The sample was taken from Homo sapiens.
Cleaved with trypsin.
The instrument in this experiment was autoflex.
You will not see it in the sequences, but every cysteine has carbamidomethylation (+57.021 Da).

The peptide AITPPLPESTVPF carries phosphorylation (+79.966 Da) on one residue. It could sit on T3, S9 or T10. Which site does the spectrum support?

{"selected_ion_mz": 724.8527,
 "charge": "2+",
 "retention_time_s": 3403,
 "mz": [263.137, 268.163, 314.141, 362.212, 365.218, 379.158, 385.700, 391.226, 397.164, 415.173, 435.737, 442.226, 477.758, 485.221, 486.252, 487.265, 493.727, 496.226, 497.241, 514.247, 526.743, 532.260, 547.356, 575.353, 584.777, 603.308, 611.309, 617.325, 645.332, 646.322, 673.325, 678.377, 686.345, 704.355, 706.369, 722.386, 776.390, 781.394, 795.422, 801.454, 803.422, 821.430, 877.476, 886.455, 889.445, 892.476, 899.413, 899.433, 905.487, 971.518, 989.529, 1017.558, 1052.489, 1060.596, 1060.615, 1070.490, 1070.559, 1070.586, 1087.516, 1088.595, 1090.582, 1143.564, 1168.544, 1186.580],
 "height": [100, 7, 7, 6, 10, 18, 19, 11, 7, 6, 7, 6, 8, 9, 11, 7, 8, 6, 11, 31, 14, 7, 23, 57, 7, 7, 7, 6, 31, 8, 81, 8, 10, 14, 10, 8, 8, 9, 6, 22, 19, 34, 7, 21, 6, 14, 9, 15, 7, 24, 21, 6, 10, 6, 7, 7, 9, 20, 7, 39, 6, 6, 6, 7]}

A modification at T3 accounts for b6 at 673.325, y7 at 776.390 and b8 at 899.433, whereas one at S9 does not. What is seen for b6 at 673.325, y7 at 776.390 and b8 at 899.433 fits T3 and does not fit T10. The modification resides on T3; written in full, AIT(ph)PPLPESTVPF.

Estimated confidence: high, 99%
Annotation: y2 (263.137), y3 (362.212), y7 (776.390), b6 (673.325), b8 (899.433), b10 (1087.516), b11 (1186.580), b3-H3PO4 (268.163), b4-H3PO4 (365.218), b6-H3PO4 (575.353), b8-H3PO4 (801.454), b10-H3PO4 (989.529), b11-H3PO4 (1088.595), PESTVP internal (611.309)